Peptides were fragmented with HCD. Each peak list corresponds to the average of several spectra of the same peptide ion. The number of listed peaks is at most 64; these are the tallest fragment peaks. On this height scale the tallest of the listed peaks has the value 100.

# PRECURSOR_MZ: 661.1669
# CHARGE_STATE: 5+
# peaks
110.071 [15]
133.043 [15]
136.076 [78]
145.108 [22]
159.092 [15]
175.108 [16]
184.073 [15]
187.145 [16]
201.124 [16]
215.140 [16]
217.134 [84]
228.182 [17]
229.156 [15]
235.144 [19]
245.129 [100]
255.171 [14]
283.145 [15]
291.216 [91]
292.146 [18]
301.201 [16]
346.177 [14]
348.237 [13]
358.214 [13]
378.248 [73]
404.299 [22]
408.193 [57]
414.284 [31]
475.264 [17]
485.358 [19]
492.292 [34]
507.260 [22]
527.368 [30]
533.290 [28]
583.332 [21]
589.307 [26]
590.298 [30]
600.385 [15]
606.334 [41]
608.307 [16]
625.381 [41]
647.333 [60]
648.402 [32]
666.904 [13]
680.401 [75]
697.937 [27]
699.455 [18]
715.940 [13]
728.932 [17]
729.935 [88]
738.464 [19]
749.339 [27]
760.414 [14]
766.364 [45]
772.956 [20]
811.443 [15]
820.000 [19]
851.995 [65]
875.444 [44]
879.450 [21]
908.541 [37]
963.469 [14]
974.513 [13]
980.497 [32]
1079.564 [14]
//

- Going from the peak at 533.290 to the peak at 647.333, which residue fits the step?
  The residue matching the gap of 114.043 is asparagine (N), residue mass 114.043.

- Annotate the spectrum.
  Imm-C(cam) 133.043
Imm-Y 136.076
tag ion 145.108
internal TL-CO 187.145
internal VT 201.124
internal TL 215.140
internal PF-CO 217.134
internal PF 245.129
y1 291.216
b1 292.146
internal PFL 358.214
y2 378.248
internal PFY 408.193
y3-NH3 475.264
internal VIK[iTRAQ4plex] 485.358
y3 492.292
internal PFYV 507.260
b3 533.290
b4-CH4SO 583.332
y4-NH3 589.307
internal DVIK[iTRAQ4plex] 600.385
y4 606.334
internal PFYVT 608.307
b4 647.333
b9++ 680.401
b10++ 729.935
y5-NH3 749.339
b5 760.414
y5 766.364
b6-CH4SO 811.443
b12++ 851.995
b6 875.444
y6 879.450
b13++ 908.541
y7-NH3 963.469
b7 974.513
y7 980.497
y8 1079.564

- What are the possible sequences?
  [iTRAQ4plex]-M[Oxidation]LQNLDVIK[iTRAQ4plex]VPFLPFYVTLC[Carbamidomethyl]NNSK[iTRAQ4plex] (firm)